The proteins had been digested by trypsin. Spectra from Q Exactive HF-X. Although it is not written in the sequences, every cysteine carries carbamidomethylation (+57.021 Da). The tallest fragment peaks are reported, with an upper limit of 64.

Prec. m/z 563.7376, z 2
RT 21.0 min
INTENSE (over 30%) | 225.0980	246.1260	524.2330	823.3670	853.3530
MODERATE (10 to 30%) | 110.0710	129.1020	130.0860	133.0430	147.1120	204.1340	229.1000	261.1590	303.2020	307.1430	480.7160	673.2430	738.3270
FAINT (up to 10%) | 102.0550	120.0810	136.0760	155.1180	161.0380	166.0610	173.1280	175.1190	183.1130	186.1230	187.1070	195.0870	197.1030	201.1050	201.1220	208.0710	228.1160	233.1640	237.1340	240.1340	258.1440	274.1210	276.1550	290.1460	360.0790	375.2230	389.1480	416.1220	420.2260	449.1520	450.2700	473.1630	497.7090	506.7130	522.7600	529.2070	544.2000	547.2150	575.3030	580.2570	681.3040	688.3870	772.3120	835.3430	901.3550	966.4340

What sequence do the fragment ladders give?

For precursor m/z 563.7376 and charge 2+: neutral mass 1125.461 Da.

Take water plus a proton (19.018) as the start and read the y series from the C-terminus:
y1 147.1120: +128.0942 = K
y2 307.1430: +160.0310 = C(+57.02)
y3 420.2260: +113.0830 = L/I
y4 580.2570: +160.0310 = C(+57.02)
y5 681.3040: +101.0470 = T
y6 738.3270: +57.0230 = G
y7 853.3530: +115.0260 = D
y8 966.4340: +113.0810 = L/I
Beyond the last y ion, up to the whole peptide (MH+): 160.03 = C(+57.02)

b series, read from the N-terminus, starting from a proton (1.007):
b2 274.1210: +273.1137 = a gap consistent with C(+57.02) + L/I, or S + W
b3 389.1480: +115.0270 = D
b5 547.2150: +158.0670 = a gap consistent with A + S, or G + T

matched_peptide = CIDGTCLCK; calculated_mass = 1125.462 Da. These steps cannot tell L from I.

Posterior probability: 99%
Assigned peaks: 246.13 (a2); 853.35 (y7); 129.10 (y1-18); 147.11 (y1); 307.14 (y2); 133.04 (a1); 738.33 (y6); 130.09 (y1-17); 274.12 (b2); 420.23 (y3); 580.26 (y4); 966.43 (y8); 835.34 (y7-18); 681.30 (y5); 389.15 (b3); 529.21 (b5-18); 547.22 (b5)